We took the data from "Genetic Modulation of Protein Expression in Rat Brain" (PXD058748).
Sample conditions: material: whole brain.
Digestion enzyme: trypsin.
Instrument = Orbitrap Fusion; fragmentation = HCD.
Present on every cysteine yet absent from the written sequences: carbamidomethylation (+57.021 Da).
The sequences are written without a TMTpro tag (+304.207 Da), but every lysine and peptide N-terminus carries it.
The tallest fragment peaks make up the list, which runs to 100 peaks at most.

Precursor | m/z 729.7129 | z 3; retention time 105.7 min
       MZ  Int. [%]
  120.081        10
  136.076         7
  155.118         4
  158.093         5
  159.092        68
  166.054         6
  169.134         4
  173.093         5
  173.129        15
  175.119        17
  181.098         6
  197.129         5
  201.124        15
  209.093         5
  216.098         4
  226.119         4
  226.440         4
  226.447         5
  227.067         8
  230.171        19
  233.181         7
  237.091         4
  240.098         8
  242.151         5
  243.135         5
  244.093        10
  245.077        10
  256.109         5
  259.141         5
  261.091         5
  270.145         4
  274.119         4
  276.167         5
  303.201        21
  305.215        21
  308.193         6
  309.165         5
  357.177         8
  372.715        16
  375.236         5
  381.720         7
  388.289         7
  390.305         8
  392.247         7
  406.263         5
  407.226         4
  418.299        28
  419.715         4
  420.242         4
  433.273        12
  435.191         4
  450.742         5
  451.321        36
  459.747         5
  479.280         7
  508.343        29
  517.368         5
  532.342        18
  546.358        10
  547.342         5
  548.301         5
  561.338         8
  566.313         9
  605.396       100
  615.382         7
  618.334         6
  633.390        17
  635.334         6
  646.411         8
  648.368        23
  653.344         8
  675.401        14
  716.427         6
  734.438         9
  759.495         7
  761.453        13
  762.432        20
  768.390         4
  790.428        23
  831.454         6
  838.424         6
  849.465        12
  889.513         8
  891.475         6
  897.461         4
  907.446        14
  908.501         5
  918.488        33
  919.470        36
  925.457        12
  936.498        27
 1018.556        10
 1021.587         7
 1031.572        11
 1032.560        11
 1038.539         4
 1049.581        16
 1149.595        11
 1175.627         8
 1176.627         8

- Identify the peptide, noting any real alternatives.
  1) SSSSQGSLMEQISSVVTR | high, 99%

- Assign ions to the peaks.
  175.12 [y(1)] | 276.17 [y(2)] | 375.24 [y(3)] | 561.34 [y(5)] | 648.37 [y(6)] | 761.45 [y(7)] | 889.51 [y(8)] | 1018.56 [y(9)] | 1149.60 [y(10)] | 392.25 [b(1)] | 479.28 [b(2)] | 566.31 [b(3)] | 653.34 [b(4)] | 838.42 [b(6)] | 925.46 [b(7)] | 1038.54 [b(8)] | 158.09 [y(1)-NH3] | 259.14 [y(2)-NH3] | 372.72 [y(7)-NH3 2+] | 548.30 [b(3)-H2O] | 635.33 [b(4)-H2O] | 907.45 [b(7)-H2O] | 897.46 [a(7)] | 305.22 [tag ion]

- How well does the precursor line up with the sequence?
  The error is -0.2 ppm relative to the theoretical m/z of 729.7131.

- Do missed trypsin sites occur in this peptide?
  Count: 0.

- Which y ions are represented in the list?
  y1, y2, y3, y5, y6, y7, y8, y9 and y10.